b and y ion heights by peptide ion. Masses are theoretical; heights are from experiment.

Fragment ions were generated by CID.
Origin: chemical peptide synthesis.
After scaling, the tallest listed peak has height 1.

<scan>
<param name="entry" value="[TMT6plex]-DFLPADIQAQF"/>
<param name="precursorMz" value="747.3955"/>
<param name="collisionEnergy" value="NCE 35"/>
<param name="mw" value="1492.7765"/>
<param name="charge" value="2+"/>
<Mz>294.145 345.197 365.182 492.266 493.241 605.350 606.325 702.402 721.352 773.440 888.466 889.441 1001.551 1002.525 1129.609 1200.646</Mz>
<intensity>0.100 0.020 0.080 0.050 0.170 1.000 0.400 0.010 0.040 0.100 0.290 0.740 0.520 0.350 0.280 0.260</intensity>
<label>"y2+" "b1+" "y3+" "b2+" "y4+" "b3+" "y5+" "b4+" "y6+" "b5+" "b6+" "y8+" "b7+" "y9+" "b8+" "b9+"</label>
</scan>

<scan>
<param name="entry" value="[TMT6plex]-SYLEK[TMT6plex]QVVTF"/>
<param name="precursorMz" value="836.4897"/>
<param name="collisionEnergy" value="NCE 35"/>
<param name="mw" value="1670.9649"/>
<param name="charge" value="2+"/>
<Mz>317.202 480.266 540.319 593.350 604.358 653.892 703.426 722.392 753.950 950.587 1079.630 1192.714 1207.709 1306.777 1355.777 1405.846</Mz>
<intensity>0.020 0.030 0.070 0.030 0.290 0.740 1.000 0.080 0.460 0.070 0.060 0.030 0.020 0.020 0.030 0.010</intensity>
<label>"b1+" "b2+" "y7++" "b3+" "b6++" "b7++" "b8++" "b4+" "b9++" "y6+" "y7+" "y8+" "b6+" "b7+" "y9+" "b8+"</label>
</scan>

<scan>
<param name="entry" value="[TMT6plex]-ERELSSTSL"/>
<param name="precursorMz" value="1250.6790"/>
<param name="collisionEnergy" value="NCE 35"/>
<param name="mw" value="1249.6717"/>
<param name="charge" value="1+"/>
<Mz>359.213 515.314 644.357 757.441 844.473 892.473 931.505 1032.552 1119.584</Mz>
<intensity>0.030 0.160 0.100 0.070 0.060 1.000 0.040 0.080 0.310</intensity>
<label>"b1+" "b2+" "b3+" "b4+" "b5+" "y8+" "b6+" "b7+" "b8+"</label>
</scan>

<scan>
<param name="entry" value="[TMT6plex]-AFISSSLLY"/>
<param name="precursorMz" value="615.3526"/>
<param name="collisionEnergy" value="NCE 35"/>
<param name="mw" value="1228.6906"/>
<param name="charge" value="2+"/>
<Mz>295.165 561.360 648.392 822.456 935.540 1048.624</Mz>
<intensity>0.300 0.167 0.033 0.100 1.000 0.133</intensity>
<label>"y2+" "b3+" "b4+" "b6+" "b7+" "b8+"</label>
</scan>

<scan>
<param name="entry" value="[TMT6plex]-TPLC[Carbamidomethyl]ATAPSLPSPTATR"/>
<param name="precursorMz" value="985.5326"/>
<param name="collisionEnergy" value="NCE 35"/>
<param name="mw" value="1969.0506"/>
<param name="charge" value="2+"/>
<Mz>331.218 513.783 541.355 545.304 632.336 701.385 715.359 729.389 771.901 772.422 820.427 842.473 873.470 929.505 944.507 1026.558 1097.595 1128.592 1198.643 1241.676 1269.680 1425.761 1429.710 1542.794 1623.861 1639.847 1795.946</Mz>
<intensity>0.180 0.040 0.050 0.050 0.010 0.110 0.030 0.380 0.090 0.130 0.060 0.070 0.210 0.050 0.500 1.000 0.270 0.070 0.250 0.170 0.190 0.030 0.120 0.030 0.010 0.600 0.020</intensity>
<label>"b1+" "y10++" "b3+" "y5+" "y6+" "b4+" "y14++" "y7+" "y15++" "b5+" "y16++" "y8+" "b6+" "y9+" "b7+" "y10+" "y11+" "b9+" "y12+" "b10+" "y13+" "b12+" "y14+" "y15+" "b14+" "y16+" "b16+"</label>
</scan>

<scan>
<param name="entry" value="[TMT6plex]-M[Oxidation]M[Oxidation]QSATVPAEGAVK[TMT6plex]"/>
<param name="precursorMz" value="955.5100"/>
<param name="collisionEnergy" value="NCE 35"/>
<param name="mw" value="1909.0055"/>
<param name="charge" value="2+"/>
<Mz>376.276 603.403 900.535 911.416 1010.485</Mz>
<intensity>0.222 0.222 1.000 0.222 0.222</intensity>
<label>"y1+" "y4+" "y7+" "b6+" "b7+"</label>
</scan>

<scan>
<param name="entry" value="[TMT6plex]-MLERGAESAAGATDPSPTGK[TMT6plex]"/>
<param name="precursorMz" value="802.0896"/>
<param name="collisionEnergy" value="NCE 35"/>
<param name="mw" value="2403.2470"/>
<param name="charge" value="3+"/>
<Mz>316.202 361.211 376.276 408.734 433.297 444.252 465.758 474.295 508.773 516.282 534.345 580.311 587.808 603.337 615.830 623.327 631.398 651.837 687.356 718.430 759.438 795.393 815.482 816.460 843.920 887.497 901.466 930.509 965.987 1014.997 1016.540 1022.529 1031.557 1103.572 1159.616 1174.609 1230.653 1245.646 1302.667 1373.704 1388.722 1474.752 1589.779</Mz>
<intensity>0.060 0.030 0.040 0.040 0.070 0.010 0.010 0.020 0.080 0.020 0.060 0.010 0.050 0.050 0.040 0.110 0.320 0.090 0.240 0.080 0.090 0.350 1.000 0.380 0.050 0.150 0.010 0.060 0.010 0.010 0.040 0.020 0.030 0.020 0.020 0.040 0.030 0.030 0.010 0.020 0.010 0.020 0.070</intensity>
<label>"y4++" "b1+" "y1+" "b5++" "y2+" "b6++" "y7++" "b2+" "b7++" "y8++" "y3+" "y10++" "b9++" "b3+" "y11++" "b10++" "y4+" "b11++" "b12++" "y5+" "b4+" "b14++" "y6+" "b5+" "b15++" "b6+" "y17++" "y7+" "y18++" "b19++" "b7+" "y19++" "y8+" "b8+" "y10+" "b9+" "y11+" "b10+" "b11+" "b12+" "y13+" "b13+" "b14+"</label>
</scan>

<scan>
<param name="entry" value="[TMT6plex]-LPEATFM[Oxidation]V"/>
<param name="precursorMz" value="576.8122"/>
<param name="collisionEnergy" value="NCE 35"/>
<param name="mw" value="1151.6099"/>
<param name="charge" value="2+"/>
<Mz>265.122 343.254 412.190 513.238 569.350 640.387 741.434 810.370 888.503 1035.538</Mz>
<intensity>0.486 0.171 0.229 0.143 0.114 0.171 0.343 0.143 1.000 0.029</intensity>
<label>"y2+" "b1+" "y3+" "y4+" "b3+" "b4+" "b5+" "y7+" "b6+" "b7+"</label>
</scan>

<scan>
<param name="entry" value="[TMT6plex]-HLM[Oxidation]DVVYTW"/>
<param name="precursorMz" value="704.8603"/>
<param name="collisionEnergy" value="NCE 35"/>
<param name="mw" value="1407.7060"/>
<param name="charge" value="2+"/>
<Mz>205.097 306.145 367.229 371.691 421.226 469.208 470.760 480.313 552.292 568.277 602.815 627.349 667.345 742.376 841.444 929.407 940.512 1042.491 1103.576 1204.623</Mz>
<intensity>0.042 0.333 0.028 0.083 0.361 0.222 0.736 0.056 0.750 0.083 0.806 0.042 0.028 0.042 0.333 0.014 1.000 0.014 0.681 0.056</intensity>
<label>"y1+" "y2+" "b1+" "b4++" "b5++" "y3+" "b6++" "b2+" "b7++" "y4+" "b8++" "b3+" "y5+" "b4+" "b5+" "y7+" "b6+" "y8+" "b7+" "b8+"</label>
</scan>